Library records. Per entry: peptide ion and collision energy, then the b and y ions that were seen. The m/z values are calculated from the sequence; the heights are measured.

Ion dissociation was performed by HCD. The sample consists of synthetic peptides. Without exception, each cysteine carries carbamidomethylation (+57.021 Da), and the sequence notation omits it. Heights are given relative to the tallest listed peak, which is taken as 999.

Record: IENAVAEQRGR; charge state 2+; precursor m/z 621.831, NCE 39
175.12	999	y_1
232.14	220	y_2
243.13	789	b_2
357.18	589	b_3
428.21	480	b_4
443.75	190	y_8++
500.77	939	y_9++
516.30	220	y_4
565.29	509	y_10++
716.38	360	y_6
1000.53	270	y_9

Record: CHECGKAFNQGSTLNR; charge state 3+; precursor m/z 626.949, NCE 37
175.12	290	y_1
289.16	60	y_2
298.10	529	b_2
402.25	170	y_3
422.17	70	b_7++
427.14	220	b_3
503.29	80	y_4
587.17	50	b_4
590.33	200	y_5
644.19	160	b_5
647.35	999	y_6
726.85	70	y_13++
772.29	50	b_6
775.41	420	y_7
889.45	440	y_8
1036.52	280	y_9
1107.55	180	y_10

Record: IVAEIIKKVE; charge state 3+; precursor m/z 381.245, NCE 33
148.06	420	y_1
213.16	150	b_2
247.13	120	y_2
365.25	200	y_6++
375.22	629	y_3
429.77	220	y_7++
465.29	599	y_8++
503.32	999	y_4
514.82	140	y_9++
616.40	529	y_5
729.49	400	y_6
858.53	160	y_7